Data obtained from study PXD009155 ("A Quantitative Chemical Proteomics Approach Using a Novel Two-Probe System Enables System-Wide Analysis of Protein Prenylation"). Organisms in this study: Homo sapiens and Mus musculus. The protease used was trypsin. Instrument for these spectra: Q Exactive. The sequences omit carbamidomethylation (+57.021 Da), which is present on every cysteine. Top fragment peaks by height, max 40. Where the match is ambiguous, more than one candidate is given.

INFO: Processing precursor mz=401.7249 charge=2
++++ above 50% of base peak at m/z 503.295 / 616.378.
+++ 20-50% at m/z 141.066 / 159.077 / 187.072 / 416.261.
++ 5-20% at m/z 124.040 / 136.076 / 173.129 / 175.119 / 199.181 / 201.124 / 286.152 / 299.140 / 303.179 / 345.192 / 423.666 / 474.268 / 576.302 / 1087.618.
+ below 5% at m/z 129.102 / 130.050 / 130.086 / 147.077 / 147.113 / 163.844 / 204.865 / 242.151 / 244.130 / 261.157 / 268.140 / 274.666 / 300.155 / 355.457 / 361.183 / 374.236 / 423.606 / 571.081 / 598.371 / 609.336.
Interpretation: GELSIQR
Assignment confidence: almost certain
Monoisotopic mass: 801.4345 Da; Precursor error: +1.0 ppm; Share of listed intensity explained: 73%; Bonds covered: 5 of 6; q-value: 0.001; Protein: Protein Spindly (SPDL1, Q96EA4); Order taken from the database: G1-E2
Annotation: 159.077 is a2 | 173.129 is internal LS-CO | 175.119 is y1 | 187.072 is b2 | 201.124 is internal LS | 242.151 is internal IQ | 286.152 is y2-NH3 | 300.155 is b3 | 303.179 is y2 | 416.261 is y3 | 503.295 is y4 | 598.371 is y5-H2O | 616.378 is y5